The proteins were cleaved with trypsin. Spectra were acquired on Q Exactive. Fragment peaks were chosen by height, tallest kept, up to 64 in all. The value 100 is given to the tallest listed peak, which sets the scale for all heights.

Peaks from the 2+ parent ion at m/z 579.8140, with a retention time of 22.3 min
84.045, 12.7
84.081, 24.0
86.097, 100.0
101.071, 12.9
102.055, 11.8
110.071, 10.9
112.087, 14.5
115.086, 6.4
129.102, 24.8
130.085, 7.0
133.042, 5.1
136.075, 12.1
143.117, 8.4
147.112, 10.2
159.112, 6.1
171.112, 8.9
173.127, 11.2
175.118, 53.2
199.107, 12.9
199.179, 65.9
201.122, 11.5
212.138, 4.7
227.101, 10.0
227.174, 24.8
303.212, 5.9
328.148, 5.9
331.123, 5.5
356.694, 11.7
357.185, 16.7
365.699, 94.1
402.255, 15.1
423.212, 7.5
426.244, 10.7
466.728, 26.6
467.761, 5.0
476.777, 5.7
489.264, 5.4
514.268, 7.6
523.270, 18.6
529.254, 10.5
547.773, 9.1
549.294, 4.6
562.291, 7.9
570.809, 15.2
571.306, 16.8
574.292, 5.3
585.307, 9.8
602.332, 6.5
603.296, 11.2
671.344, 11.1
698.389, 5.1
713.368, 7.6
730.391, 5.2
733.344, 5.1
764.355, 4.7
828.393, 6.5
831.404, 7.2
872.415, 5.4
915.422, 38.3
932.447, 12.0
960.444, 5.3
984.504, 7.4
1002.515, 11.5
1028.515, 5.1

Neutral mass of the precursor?
Computed: 1157.613 Da. Method: (m/z − 1.00728) × 2.

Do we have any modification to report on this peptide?
No, there is none to report.

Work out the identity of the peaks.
{"175.118": "y1", "402.255": "y3", "602.332": "y5", "730.391": "y6", "365.699": "y6(2+)", "423.212": "y7(2+)", "932.447": "y8", "466.728": "y8(2+)", "523.270": "y9(2+)", "227.174": "b2", "984.504": "b9", "514.268": "y4-NH3", "585.307": "y5-NH3", "713.368": "y6-NH3", "356.694": "y6-H2O(2+)", "357.185": "y6-NH3(2+)", "915.422": "y8-NH3", "199.179": "a2", "570.809": "prec-H2O(2+)", "173.127": "int LS-CO", "201.122": "int LS", "331.123": "int SDQ", "84.045": "imm(E-H2O)", "86.097": "imm(L/I)", "101.071": "imm(Q)", "102.055": "imm(E)", "112.087": "imm(R-NH3)", "571.306": "prec-H2O(2+)+i"}

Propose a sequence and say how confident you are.
LLSDQAEARR (confident, 99%)
Apparently also in the isolation window: TPEVEPTEEK [z=2] - y1 147.112, b2 199.107, b3 328.148, y5 603.296, y7 831.404, y8 960.444